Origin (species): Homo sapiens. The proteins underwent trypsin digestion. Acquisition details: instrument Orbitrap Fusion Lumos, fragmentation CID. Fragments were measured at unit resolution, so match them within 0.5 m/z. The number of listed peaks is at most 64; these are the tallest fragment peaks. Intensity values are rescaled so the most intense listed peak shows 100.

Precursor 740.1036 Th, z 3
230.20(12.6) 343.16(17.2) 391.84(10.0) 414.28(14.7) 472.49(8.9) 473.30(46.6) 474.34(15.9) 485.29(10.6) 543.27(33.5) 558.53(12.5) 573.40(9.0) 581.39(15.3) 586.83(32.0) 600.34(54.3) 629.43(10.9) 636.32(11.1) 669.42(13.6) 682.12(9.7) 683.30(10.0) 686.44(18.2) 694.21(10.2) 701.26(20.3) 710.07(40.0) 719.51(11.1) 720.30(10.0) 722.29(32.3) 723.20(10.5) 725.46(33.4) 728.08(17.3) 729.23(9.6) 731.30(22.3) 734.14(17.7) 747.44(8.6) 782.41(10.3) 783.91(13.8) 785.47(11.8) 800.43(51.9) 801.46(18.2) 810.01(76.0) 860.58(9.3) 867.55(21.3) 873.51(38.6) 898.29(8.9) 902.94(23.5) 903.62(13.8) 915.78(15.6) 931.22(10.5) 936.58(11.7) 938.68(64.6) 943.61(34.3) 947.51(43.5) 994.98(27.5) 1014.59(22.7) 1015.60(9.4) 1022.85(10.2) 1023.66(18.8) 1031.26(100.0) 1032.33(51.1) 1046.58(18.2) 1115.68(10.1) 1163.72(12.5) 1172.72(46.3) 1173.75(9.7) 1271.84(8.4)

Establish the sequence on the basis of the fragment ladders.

The precursor ion (m/z 740.1036, charge 3+) has a neutral mass of 2217.289 Da.

y series, C-terminal end first, starting from the mass of water plus a proton (19.018):
y2 473.30: +454.28 = perhaps K(+229.16) + P (order unknown)
y3 629.43: +156.13 = R
y4 686.44: +57.01 = G
y5 785.47: +99.03 = V
y7 943.61: +158.14 = perhaps A + S, or G + T (order unknown)
y8 1014.59: +70.98 = A
y9 1115.68: +101.09 = T
y10 1172.72: +57.04 = G
y11 1271.84: +99.12 = V
Last y ion to whole peptide (MH+): 946.46 = residues not identified by this step

Beginning at a proton (1.007), read the b ions from the N-terminus:
b1 343.16: +342.15 = L/I with the terminal +229.16
b2 414.28: +71.12 = A
b3 485.29: +71.01 = A
b4 600.34: +115.05 = D
b6 800.43: +200.09 = perhaps A + E, or L/I + S, or T + V (order unknown)
b7 947.51: +147.08 = F
b8 1046.58: +99.07 = V

What the steps support is [+229.1629]-LAAD[200.09 Da]FVGTA[158.14 Da]VGR[454.28 Da]; they leave the rest open. L = Leu or Ile.

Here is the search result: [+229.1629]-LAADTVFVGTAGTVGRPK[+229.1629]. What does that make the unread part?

TV weighs 200.116, for the gap of 200.09.
GT weighs 158.069, for the gap of 158.14.
PK[+229.1629] weighs 454.311, for the gap of 454.28.
Calculated mass 2217.289 Da; observed 2217.289 Da.

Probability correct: 99%
What each peak is: b1 (343.16), b2 (414.28), y7 2+ (472.49), y2 (473.30), y2 isotope (474.34), b3 (485.29), b9-H2O 2+ (543.27), y9 2+ (558.53), y10 2+ (586.83), b4 (600.34), y3 (629.43), y11 2+ (636.32), y4-NH3 (669.42), b5-H2O (683.30), y4 (686.44), y12 2+ (710.07), p-H2O 3+ (734.14), b6-H2O (782.41), y5 (785.47), b6 (800.43), b6 isotope (801.46), y14 2+ (810.01), y15 2+ (867.55), b16 2+ (873.51), y16 2+ (902.94), y17 2+ (938.68), y7 (943.61), b7 (947.51), y8 (1014.59), y8 isotope (1015.60), b8 (1046.58), y9 (1115.68), y10 (1172.72), y10 isotope (1173.75), y11 (1271.84)